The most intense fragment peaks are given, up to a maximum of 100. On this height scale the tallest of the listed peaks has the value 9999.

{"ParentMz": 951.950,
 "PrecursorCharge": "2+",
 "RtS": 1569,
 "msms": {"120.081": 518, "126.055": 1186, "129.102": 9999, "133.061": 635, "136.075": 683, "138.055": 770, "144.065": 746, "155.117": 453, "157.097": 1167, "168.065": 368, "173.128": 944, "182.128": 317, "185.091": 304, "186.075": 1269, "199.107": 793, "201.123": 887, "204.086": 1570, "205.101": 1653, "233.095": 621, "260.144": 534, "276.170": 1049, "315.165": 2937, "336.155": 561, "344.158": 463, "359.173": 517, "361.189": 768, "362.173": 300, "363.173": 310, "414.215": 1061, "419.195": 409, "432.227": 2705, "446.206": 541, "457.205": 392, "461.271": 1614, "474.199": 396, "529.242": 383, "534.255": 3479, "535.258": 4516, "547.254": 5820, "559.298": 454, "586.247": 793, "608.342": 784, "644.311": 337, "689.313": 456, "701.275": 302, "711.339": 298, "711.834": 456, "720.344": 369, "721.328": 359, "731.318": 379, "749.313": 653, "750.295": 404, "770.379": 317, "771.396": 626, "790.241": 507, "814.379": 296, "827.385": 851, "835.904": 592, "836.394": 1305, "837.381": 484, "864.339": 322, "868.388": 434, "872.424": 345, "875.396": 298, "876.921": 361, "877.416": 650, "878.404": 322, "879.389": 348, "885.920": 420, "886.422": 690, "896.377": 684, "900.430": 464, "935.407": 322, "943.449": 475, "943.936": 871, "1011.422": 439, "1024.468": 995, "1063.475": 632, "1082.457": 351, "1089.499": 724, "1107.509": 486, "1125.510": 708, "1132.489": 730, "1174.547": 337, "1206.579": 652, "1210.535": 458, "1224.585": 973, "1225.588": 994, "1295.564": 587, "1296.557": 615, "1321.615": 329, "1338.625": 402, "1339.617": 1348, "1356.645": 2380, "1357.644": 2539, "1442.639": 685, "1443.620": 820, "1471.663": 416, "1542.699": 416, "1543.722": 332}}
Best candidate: TMKADPSGSQEYFKTVN [high]
Modifications: none
Formula: C82H127N21O29S
Calculated mass: 1901.8829 Da
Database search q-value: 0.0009
Species: Diaphorina citri
Observed mass: 1901.885 Da
Residues the ladder does not order: T1-M2, S7-S9, K14-T15
What each peak is: 120.081 = Imm-F | 133.061 = y1 | 136.075 = Imm-Y | 205.101 = a2 | 233.095 = b2 | 315.165 = y3-H2O | 344.158 = b3-NH3 | 361.189 = b3 | 414.215 = b4-H2O | 432.227 = b4 | 446.206 = internal MKAD | 457.205 = internal PSGSQ | 461.271 = y4 | 529.242 = b5-H2O | 547.254 = b5 | 586.247 = internal PSGSQE | 608.342 = y5 | 644.311 = b6 | 771.396 = y6 | 827.385 = b15-H2O(2+) | 835.904 = y15(2+) | 836.394 = b15(2+) | 875.396 = b9 | 876.921 = b16-H2O(2+) | 877.416 = b16-NH3(2+) | 885.920 = b16(2+) | 886.422 = b16(2+) M+1 | 900.430 = y7 | 943.449 = precursor-NH3(2+) | 1132.489 = b11 | 1295.564 = b12 | 1296.557 = b12 M+1 | 1338.625 = y12-H2O | 1339.617 = y12-NH3 | 1356.645 = y12 | 1357.644 = y12 M+1 | 1442.639 = b13 | 1471.663 = y13 | 1542.699 = y14

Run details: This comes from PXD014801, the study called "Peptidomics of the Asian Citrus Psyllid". The analysed material came from Diaphorina citri. Enzyme field: none; sample not digested. Instrument for these spectra: Orbitrap Fusion Lumos.